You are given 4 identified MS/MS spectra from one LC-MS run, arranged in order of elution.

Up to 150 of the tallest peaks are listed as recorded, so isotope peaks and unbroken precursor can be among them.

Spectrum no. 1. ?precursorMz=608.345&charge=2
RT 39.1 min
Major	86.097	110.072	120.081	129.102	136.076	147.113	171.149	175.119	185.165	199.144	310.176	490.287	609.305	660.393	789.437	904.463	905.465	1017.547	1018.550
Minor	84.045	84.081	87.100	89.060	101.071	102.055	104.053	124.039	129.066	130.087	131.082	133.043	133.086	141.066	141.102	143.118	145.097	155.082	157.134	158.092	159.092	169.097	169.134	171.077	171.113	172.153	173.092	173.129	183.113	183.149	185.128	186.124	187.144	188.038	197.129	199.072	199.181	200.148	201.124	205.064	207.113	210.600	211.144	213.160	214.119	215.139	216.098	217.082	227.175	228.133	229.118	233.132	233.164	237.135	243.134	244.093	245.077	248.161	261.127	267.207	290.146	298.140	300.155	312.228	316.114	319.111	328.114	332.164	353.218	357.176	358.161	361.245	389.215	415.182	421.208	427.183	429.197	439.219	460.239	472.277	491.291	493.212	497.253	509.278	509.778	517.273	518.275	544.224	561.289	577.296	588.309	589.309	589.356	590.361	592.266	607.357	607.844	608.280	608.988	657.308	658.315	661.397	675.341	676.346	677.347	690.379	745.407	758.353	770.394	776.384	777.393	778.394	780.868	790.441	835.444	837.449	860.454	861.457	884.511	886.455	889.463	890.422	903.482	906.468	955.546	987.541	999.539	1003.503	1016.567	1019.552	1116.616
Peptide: VVIN(deam)EAVELTK
Certainty: 99%
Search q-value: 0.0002
Organism: Cupriavidus necator
Order taken from the database: none
Explained peaks:
- 84.045: immonium E-H2O
- 84.081: immonium K-NH3
- 86.097: immonium L/I
- 87.100: immonium L/I isotope
- 102.055: immonium E
- 129.102: y1-H2O
- 130.087: y1-NH3
- 143.118: AV-CO internal
- 147.113: y1
- 171.113: AV internal
- 171.149: a2
- 172.153: a2 isotope
- 185.165: VI-CO internal
- 187.144: LT-CO internal
- 197.129: LT-H2O internal
- 199.144: b2
- 200.148: b2 isotope
- 201.124: IN(deam)-CO internal
- 213.160: VI internal
- 215.139: LT internal
- 217.082: N(deam)E-CO internal
- 229.118: IN(deam) internal
- 243.134: EL internal
- 245.077: N(deam)E internal
- 248.161: y2
- 300.155: EAV internal
- 312.228: b3
- 316.114: N(deam)EA internal
- 358.161: IN(deam)E internal
- 361.245: y3
- 415.182: N(deam)EAV internal
- 429.197: IN(deam)EA internal
- 472.277: y4-H2O
- 490.287: y4
- 491.291: y4 isotope
- 509.278: y9++
- 509.778: y9++ isotope
- 589.356: y5
- 590.361: y5 isotope
- 660.393: y6
- 661.397: y6 isotope
- 789.437: y7
- 790.441: y7 isotope
- 886.455: y8-H2O
- 904.463: y8
- 905.465: y8 isotope
- 906.468: y8 2nd isotope
- 999.539: y9-H2O
- 1017.547: y9
- 1018.550: y9 isotope
- 1019.552: y9 2nd isotope
- 1116.616: y10

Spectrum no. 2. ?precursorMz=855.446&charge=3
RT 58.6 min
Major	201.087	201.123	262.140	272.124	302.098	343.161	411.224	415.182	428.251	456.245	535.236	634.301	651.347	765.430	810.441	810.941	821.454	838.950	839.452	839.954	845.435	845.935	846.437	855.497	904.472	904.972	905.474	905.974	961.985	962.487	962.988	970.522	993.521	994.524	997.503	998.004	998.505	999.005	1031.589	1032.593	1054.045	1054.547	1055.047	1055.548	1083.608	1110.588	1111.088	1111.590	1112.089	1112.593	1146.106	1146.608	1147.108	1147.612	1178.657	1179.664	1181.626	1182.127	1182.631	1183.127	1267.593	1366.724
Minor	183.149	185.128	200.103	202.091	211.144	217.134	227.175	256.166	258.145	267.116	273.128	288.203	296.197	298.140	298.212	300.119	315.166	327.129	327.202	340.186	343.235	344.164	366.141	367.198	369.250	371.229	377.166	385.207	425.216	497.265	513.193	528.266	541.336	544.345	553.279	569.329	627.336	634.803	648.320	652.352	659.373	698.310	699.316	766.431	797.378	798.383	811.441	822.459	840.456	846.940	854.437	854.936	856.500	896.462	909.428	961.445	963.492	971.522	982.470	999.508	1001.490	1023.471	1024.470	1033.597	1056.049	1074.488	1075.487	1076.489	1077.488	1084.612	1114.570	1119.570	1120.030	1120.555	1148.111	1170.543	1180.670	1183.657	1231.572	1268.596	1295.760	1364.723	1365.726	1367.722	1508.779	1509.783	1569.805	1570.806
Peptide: AEAALLADMGPRPYLPMSGLVAYR as its M+2 isotope
Certainty: 99%
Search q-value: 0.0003
Organism: Cupriavidus necator
Order taken from the database: A1-E2, P11-R12, P13-L15, S18-R24
Explained peaks:
- 183.149: LP-CO internal
- 185.128: AL internal
- 201.087: b2
- 202.091: b2 isotope
- 211.144: LP internal
- 227.175: LL internal
- 256.166: AAL internal
- 258.145: SGL internal
- 272.124: b3
- 273.128: b3 isotope
- 298.212: ALL internal
- 315.166: a4
- 343.161: b4
- 344.164: b4 isotope
- 369.250: AALL internal
- 385.207: EAAL internal
- 428.251: a5
- 456.245: b5
- 497.265: y9++
- 541.336: a6
- 569.329: b6
- 765.430: y7
- 766.431: y7 isotope
- 810.441: y14++
- 810.941: y14++ isotope
- 811.441: y14++ 2nd isotope
- 838.950: y15++
- 839.452: y15++ isotope
- 839.954: y15++ 2nd isotope
- 840.456: y15++ 3rd isotope
- 896.462: y8
- 904.472: y16++
- 904.972: y16++ isotope
- 905.474: y16++ 2nd isotope
- 905.974: y16++ 3rd isotope
- 961.985: y17++
- 962.487: y17++ isotope
- 962.988: y17++ 2nd isotope
- 963.492: y17++ 3rd isotope
- 993.521: y9
- 994.524: y9 isotope
- 997.503: y18++
- 998.004: y18++ isotope
- 998.505: y18++ 2nd isotope
- 999.005: y18++ 3rd isotope
- 1054.045: y19++
- 1054.547: y19++ isotope
- 1055.047: y19++ 2nd isotope
- 1055.548: y19++ 3rd isotope
- 1110.588: y20++
- 1111.088: y20++ isotope
- 1111.590: y20++ 2nd isotope
- 1112.089: y20++ 3rd isotope
- 1146.106: y21++
- 1146.608: y21++ isotope
- 1147.108: y21++ 2nd isotope
- 1147.612: y21++ 3rd isotope
- 1181.626: y22++
- 1182.127: y22++ isotope
- 1182.631: y22++ 2nd isotope
- 1183.127: y22++ 3rd isotope
- 1366.724: y12
- 1367.722: y12 isotope
- 1569.805: b15
- 1570.806: b15 isotope

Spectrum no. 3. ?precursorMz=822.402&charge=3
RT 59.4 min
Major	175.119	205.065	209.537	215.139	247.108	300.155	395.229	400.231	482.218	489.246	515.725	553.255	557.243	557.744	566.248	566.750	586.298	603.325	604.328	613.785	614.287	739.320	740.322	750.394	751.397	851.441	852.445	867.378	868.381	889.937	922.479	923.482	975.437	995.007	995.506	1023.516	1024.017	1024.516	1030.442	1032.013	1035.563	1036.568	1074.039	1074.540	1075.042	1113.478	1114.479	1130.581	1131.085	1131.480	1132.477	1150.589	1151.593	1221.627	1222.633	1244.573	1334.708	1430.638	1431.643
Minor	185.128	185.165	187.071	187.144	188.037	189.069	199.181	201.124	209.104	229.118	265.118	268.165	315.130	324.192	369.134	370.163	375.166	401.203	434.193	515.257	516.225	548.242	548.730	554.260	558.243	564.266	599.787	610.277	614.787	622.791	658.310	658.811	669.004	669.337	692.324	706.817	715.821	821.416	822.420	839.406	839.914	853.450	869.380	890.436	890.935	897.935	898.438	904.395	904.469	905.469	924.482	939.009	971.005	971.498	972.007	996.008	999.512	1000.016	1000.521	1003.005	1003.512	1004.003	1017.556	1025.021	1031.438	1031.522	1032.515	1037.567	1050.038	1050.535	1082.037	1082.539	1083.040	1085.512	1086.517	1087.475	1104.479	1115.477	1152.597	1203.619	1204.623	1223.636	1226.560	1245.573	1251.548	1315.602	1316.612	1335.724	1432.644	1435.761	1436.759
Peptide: HAC(cam)LAGEQYTIADIATFPW(diox)LR
Certainty: 85%
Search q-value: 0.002
Organism: Cupriavidus necator
Order taken from the database: H1-A2, P18-L20
Explained peaks:
- 175.119: y1
- 185.128: LA internal
- 187.071: GE internal
- 187.144: TI-CO internal
- 201.124: DI-CO internal
- 209.104: b2
- 215.139: TI internal
- 229.118: DI internal
- 247.108: YT-H2O internal
- 265.118: YT internal
- 300.155: IAD internal
- 315.130: GEQ internal
- 369.134: b3
- 370.163: b7++
- 401.203: TIAD internal
- 434.193: b8++
- 482.218: b4
- 489.246: y3-NH3
- 515.725: b9++
- 516.225: b9++ isotope
- 553.255: b5
- 554.260: b5 isotope
- 557.243: b10-H2O++
- 557.744: b10-H2O++ isotope
- 558.243: b10-H2O++ 2nd isotope
- 566.248: b10++
- 566.750: b10++ isotope
- 586.298: y4-NH3
- 603.325: y4
- 604.328: y4 isotope
- 610.277: b6
- 613.785: b11-H2O++
- 614.287: b11-H2O++ isotope
- 614.787: b11-H2O++ 2nd isotope
- 622.791: b11++
- 658.310: b12++
- 658.811: b12++ isotope
- 706.817: b13-H2O++
- 715.821: b13++
- 739.320: b7
- 740.322: b7 isotope
- 750.394: y5
- 751.397: y5 isotope
- 851.441: y6
- 852.445: y6 isotope
- 853.450: y6 2nd isotope
- 867.378: b8
- 868.381: b8 isotope
- 869.380: b8 2nd isotope
- 904.469: y7-H2O
- 905.469: y7-H2O isotope
- 922.479: y7
- 923.482: y7 isotope
- 924.482: y7 2nd isotope
- 1017.556: y8-H2O
- 1030.442: b9
- 1031.438: b9 isotope
- 1035.563: y8
- 1036.568: y8 isotope
- 1037.567: y8 2nd isotope
- 1113.478: b10-H2O
- 1114.479: b10-H2O isotope
- 1115.477: b10-H2O 2nd isotope
- 1131.480: b10
- 1132.477: b10 isotope
- 1150.589: y9
- 1151.593: y9 isotope
- 1152.597: y9 2nd isotope
- 1203.619: y10-H2O
- 1204.623: y10-H2O isotope
- 1221.627: y10
- 1222.633: y10 isotope
- 1223.636: y10 2nd isotope
- 1226.560: b11-H2O
- 1244.573: b11
- 1245.573: b11 isotope
- 1315.602: b12
- 1316.612: b12 isotope
- 1334.708: y11
- 1430.638: b13
- 1431.643: b13 isotope
- 1432.644: b13 2nd isotope
- 1435.761: y12
- 1436.759: y12 isotope

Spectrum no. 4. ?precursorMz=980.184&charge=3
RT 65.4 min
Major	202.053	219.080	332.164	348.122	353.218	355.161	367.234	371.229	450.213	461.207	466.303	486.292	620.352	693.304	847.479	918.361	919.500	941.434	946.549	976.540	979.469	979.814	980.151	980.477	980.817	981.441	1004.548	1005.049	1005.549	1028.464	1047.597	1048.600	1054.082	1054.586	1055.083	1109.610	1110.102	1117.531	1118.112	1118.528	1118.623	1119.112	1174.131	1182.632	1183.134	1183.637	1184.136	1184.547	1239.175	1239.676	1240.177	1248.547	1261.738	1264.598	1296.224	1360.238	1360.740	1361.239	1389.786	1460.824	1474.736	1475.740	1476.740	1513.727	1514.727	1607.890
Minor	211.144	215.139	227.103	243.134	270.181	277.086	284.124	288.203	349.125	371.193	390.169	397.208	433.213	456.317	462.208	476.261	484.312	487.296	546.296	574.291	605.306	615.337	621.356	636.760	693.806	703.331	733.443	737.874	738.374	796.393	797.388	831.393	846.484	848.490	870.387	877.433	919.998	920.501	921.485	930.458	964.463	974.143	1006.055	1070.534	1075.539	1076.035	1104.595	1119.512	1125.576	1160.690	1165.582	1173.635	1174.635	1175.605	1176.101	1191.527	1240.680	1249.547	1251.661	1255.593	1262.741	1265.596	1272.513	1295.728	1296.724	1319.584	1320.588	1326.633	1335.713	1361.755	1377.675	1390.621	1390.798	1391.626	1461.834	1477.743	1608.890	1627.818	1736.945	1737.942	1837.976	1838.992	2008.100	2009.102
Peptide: AM(ox)ELLEQVGLTEFAQTLTVNLPYGRK as its M+1 isotope
Certainty: 99%
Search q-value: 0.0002
Order taken from the database: A1-M2, G9-L10, P22-K26
Explained peaks:
- 211.144: LP internal
- 215.139: LT internal
- 219.080: b2
- 243.134: EL internal
- 270.181: VGL internal
- 277.086: M(ox)E internal
- 284.124: b3-CH4SO
- 348.122: b3
- 349.125: b3 isotope
- 371.193: LEQ internal
- 371.229: VGLT internal
- 390.169: M(ox)EL internal
- 397.208: b4-CH4SO
- 433.213: a4
- 461.207: b4
- 462.208: b4 isotope
- 546.296: a5
- 574.291: b5
- 620.352: y5
- 621.356: y5 isotope
- 703.331: b6
- 733.443: y6
- 831.393: b7
- 847.479: y7
- 848.490: y7 isotope
- 919.500: y16++
- 919.998: y16++ isotope
- 920.501: y16++ 2nd isotope
- 930.458: b8
- 946.549: y8
- 1004.548: y18++
- 1005.049: y18++ isotope
- 1005.549: y18++ 2nd isotope
- 1006.055: y18++ 3rd isotope
- 1047.597: y9
- 1048.600: y9 isotope
- 1054.082: y19++
- 1054.586: y19++ isotope
- 1055.083: y19++ 2nd isotope
- 1118.112: y20++
- 1118.623: y20++ isotope
- 1160.690: y10
- 1173.635: y21-H2O++
- 1174.131: y21-H2O++ isotope
- 1174.635: y21-H2O++ 2nd isotope
- 1182.632: y21++
- 1183.134: y21++ isotope
- 1183.637: y21++ 2nd isotope
- 1184.136: y21++ 3rd isotope
- 1239.175: y22++
- 1239.676: y22++ isotope
- 1240.177: y22++ 2nd isotope
- 1240.680: y22++ 3rd isotope
- 1261.738: y11
- 1262.741: y11 isotope
- 1295.728: y23++
- 1296.224: y23++ isotope
- 1296.724: y23++ 2nd isotope
- 1360.238: y24++
- 1360.740: y24++ isotope
- 1361.239: y24++ 2nd isotope
- 1389.786: y12
- 1390.798: y12 isotope
- 1460.824: y13
- 1461.834: y13 isotope
- 1607.890: y14
- 1608.890: y14 isotope
- 1736.945: y15
- 1737.942: y15 isotope
- 1837.976: y16
- 1838.992: y16 isotope
- 2008.100: y18
- 2009.102: y18 isotope

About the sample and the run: The sample was prepared from Cupriavidus necator H16. Digestion of the proteins employed trypsin. Tandem mass spectra were obtained on Q Exactive HF by means of HCD fragmentation.